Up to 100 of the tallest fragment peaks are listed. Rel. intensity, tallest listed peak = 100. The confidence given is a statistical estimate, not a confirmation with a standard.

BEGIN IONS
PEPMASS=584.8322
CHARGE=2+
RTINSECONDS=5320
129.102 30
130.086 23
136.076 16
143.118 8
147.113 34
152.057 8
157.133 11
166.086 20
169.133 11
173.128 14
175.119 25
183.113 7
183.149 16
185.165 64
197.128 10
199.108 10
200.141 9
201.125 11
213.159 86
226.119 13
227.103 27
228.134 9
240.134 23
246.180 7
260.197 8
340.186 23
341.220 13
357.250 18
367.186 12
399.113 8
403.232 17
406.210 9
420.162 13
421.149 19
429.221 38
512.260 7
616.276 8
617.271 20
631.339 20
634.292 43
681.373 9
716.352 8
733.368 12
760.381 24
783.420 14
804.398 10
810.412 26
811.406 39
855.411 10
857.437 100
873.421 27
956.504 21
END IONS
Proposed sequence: LVVPELDVER, high
Elemental formula: C52H89N13O17; Theoretical neutral mass: 1167.6499 Da; Precursor mass error: -0.1 ppm; Cleavages seen: 6 of 9; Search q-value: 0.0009; From protein: Ribosomal RNA small subunit methyltransferase G (rsmG, Q1LHJ9); Location: 218-227; Measured neutral mass: 1167.650 Da; Order not fixed by the main ion series: L1-V2, L6-D7, V8-E9
Identified fragments: y1 = 175.119, y3 = 403.232, y5 = 631.339, y6 = 760.381, y7 = 857.437, y7++ = 429.221, y8 = 956.504, b2 = 213.159, a2 = 185.165, int PEL = 340.186

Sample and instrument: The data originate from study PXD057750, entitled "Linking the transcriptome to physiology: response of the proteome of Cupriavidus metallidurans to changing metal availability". The sample material stems from Cupriavidus metallidurans CH34. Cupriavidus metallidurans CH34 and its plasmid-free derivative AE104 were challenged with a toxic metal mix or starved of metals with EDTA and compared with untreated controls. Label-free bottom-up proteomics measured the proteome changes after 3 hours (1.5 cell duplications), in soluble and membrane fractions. Sample conditions: medium: Tris-buffered mineral salt medium with sodium gluconate. The protein sample was treated with trypsin for digestion. The peptide ions were fragmented by HCD; the mass spectrometer was Orbitrap Exploris 480.